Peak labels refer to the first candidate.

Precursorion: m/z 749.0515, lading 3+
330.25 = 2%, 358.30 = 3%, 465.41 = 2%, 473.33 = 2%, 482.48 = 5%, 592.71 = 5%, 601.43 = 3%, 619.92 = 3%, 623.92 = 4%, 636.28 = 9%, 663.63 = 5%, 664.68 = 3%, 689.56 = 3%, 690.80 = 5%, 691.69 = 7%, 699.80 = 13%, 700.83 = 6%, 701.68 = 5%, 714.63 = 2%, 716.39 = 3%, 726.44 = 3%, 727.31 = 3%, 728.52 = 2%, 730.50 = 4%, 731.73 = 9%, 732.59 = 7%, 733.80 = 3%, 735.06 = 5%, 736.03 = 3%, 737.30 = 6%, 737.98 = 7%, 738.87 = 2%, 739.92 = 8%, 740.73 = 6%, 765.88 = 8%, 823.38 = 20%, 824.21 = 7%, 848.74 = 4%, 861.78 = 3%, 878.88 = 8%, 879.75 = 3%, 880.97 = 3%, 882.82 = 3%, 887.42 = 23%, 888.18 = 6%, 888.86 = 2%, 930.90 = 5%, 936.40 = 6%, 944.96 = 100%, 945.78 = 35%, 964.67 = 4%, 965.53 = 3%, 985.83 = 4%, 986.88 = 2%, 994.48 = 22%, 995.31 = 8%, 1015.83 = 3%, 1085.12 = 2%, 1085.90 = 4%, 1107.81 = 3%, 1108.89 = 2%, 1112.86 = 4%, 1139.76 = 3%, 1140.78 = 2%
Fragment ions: y(17)++ = 944.96, y(16)++ = 887.42, y(18)++ = 994.48, y(15)++ = 823.38, y(13)++ or b(13)++ = 699.80, y(12)++ = 636.28, y(14)++ = 765.88, b(14)-H2O++ = 739.92, b(7)+ = 716.39, b(4)+ = 358.30, b(5)+ = 473.33
Potential peptides: {"SGNVDQDMQSVVHVPGLPPLR": "99%"}
Mods: none | Precursor mass error: +0.3 ppm | Share of listed intensity explained: 46% | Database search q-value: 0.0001 | Residues whose order the peaks leave open: S1-N3, M8-Q9, S10-R21

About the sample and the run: The sample comes from Selaginella moellendorffii. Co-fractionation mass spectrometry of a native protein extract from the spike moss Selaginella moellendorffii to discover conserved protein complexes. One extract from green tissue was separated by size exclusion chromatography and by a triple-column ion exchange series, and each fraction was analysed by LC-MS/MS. The sample was digested using trypsin. Spectrometer: Orbitrap Fusion Lumos. The fragment scans are low resolution (about ±0.5 m/z).